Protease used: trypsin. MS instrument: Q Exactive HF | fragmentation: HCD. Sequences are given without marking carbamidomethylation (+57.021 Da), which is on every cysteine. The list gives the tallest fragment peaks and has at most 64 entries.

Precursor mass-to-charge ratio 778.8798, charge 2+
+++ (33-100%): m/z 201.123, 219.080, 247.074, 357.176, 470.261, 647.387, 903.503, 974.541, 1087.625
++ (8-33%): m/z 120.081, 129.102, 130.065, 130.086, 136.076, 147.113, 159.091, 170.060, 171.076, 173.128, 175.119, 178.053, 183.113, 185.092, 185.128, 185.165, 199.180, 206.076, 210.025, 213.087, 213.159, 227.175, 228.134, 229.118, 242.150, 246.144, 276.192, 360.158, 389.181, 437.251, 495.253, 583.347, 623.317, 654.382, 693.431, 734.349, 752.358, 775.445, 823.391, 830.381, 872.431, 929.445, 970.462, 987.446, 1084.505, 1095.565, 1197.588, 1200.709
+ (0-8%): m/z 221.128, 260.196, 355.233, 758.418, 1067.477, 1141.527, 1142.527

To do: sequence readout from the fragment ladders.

Since the precursor at m/z 778.8798 has charge 2+, its neutral mass is 1555.745 Da.

y series read C-terminus first; origin at water plus a proton (19.018):
y1 147.113: +128.095 = K
y? 495.253: +348.140 = a gap, not read here
y? 623.317: +128.064 = Q
y? 752.358: +129.041 = E
y? 823.391: +71.033 = A
y? 970.462: +147.071 = F
y? 1084.505: +114.043 = N
y? 1197.588: +113.083 = L/I
Last y ion to whole peptide (MH+): 359.16 = a gap, not read here

Starting from a proton (1.007), the b series reads from the N-terminus:
b2 247.074: +246.067 = a gap, perhaps D + M
b3 360.158: +113.084 = L/I
b? 734.349: +374.191 = a gap, not read here

Partial sequence: (246.067 Da)LLNFAEQ(348.140 Da)K. I and L are not distinguished.

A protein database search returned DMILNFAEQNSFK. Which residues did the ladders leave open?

- DM: calculated 246.067, observed 246.067
- NSF: calculated 348.143, observed 348.140
Total: 1555.734 Da calculated, 1555.745 Da from the precursor.

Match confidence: highly likely
Interpreted peaks:
120.081  F immonium
129.102  y1-H2O
130.086  y1-NH3
147.113  y1
219.080  a2
247.074  b2
360.158  b3
495.253  y4
623.317  y5
734.349  b6
752.358  y6
823.391  y7
970.462  y8
1067.477  y9-NH3
1084.505  y9
1197.588  y10
Probably mixed in: DLQLLAQQPIYVR (2+, m/z 778.94): y1 175.119, b2 229.118, b3 357.176, y3 437.251, b4 470.261, b5 583.347, y5 647.387, b6 654.382, y6 775.445, y7 903.503, y8 974.541, y9 1087.625, y10 1200.709